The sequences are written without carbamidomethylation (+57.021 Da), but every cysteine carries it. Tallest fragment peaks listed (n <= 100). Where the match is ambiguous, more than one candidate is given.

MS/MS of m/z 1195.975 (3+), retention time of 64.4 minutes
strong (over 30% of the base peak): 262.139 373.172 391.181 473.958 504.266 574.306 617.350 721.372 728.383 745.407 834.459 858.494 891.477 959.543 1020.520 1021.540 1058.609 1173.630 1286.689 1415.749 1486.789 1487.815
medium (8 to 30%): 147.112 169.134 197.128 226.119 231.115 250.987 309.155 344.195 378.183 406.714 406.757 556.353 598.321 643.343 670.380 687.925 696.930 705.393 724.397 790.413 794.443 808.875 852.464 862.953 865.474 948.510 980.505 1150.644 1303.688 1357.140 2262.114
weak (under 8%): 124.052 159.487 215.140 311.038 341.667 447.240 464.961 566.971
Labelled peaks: 147.112 = y1 +K | 262.139 = y2 +D | 391.181 = y3 +E | 504.266 = y4 +L | 617.350 = y5 +L | 745.407 = y6 +Q | 858.494 = y7 +L | 959.543 = y8 +T | 1058.609 = y9 +V | 1173.630 = y10 +D | 1415.749 = y12 +EL | 1486.789 = y13 +A | 231.115 = b2 +VM | 378.183 = b3 +F | 574.306 = b5 +PV | 721.372 = b6 +F | 834.459 = b7 +L | 891.477 = b8 +G | 1020.520 = b9 +E | 1303.688 = b12 +PVS | 373.172 = y3-H2O | 728.383 = y6-NH3 | 169.134 = internal PV-CO | 197.128 = internal PV | 215.140 = internal TL | 226.119 = internal PQ | 344.195 = internal FPV | 643.343 = internal PVFLGE
First choice: VMFPVFLGEPVSPQTLAATLAELDVTLQLLEDK picked at isotope +1, 0.85
Modified residues: none
Molecular formula: C165H266N36O50S
Monoisotopic mass: 3583.9099 Da
Explained intensity: 65%
Protein's organism: Homo sapiens
Precursor neutral mass: 3584.903 Da (M+1 peak)
Stretches of unproven order: V1-M2, P4-V5, P10-S12, P13-L20, E22-L23

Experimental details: Sample organism: Homo sapiens. The enzyme used for digestion was trypsin. Which fragmentation method? HCD.